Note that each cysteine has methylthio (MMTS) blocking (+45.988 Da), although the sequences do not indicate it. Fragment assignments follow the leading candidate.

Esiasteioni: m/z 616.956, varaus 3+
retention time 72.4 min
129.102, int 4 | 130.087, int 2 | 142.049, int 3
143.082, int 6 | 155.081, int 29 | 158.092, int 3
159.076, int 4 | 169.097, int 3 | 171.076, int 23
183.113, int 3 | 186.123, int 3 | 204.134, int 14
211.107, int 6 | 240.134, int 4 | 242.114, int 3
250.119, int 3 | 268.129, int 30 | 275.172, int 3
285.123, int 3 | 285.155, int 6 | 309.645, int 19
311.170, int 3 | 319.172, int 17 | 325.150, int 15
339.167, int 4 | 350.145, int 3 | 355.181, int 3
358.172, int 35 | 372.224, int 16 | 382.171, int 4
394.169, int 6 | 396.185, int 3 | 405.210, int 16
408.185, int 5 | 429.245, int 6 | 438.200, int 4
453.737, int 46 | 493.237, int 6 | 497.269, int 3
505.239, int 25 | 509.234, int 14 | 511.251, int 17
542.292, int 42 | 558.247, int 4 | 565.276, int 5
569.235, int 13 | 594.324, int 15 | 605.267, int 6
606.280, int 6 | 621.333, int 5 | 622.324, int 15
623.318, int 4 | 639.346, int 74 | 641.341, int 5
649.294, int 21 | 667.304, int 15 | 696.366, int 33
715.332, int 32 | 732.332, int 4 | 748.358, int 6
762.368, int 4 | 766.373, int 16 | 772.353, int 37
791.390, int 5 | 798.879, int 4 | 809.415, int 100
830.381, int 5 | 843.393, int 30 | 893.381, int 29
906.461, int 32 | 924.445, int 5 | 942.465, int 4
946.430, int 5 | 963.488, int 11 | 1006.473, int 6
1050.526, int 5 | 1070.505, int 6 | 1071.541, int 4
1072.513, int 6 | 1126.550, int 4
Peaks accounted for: {"y3 +SGR": 319.172, "y5 +GE": 505.239, "y6++ +P(ox)": 309.645, "y7 +P": 715.332, "y7++": 358.172, "y8 +G": 772.353, "y9 +A": 843.393, "y12 +P(ox)GL": 1126.550, "b2 +GP": 155.081, "b3 +P(ox)": 268.129, "b4 +G": 325.150, "b5 +P(ox)": 438.200, "b6 +M": 569.235, "b10": 893.381, "b11 +L": 1006.473, "y1-NH3": 158.092, "b3-H2O": 250.119, "a3": 240.134, "int. AGPP(ox)": 339.167}
Best match: GPP(ox)GP(ox)MGPP(ox)GLAGPP(ox)GESGR
Conf.: low, 40%
Close rivals: GPP(ox)GPM(ox)GPP(ox)GLAGPP(ox)GESGR, very low, 25%

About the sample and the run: The sample was sourced from Homo sapiens. The sample: material: nuclear extract of leukemia cells; treatment: IgG control pull-down; extract: BRD4 immunopurification, on-bead digest. Proteins were digested with trypsin. How were the spectra acquired? On Q Exactive, using HCD.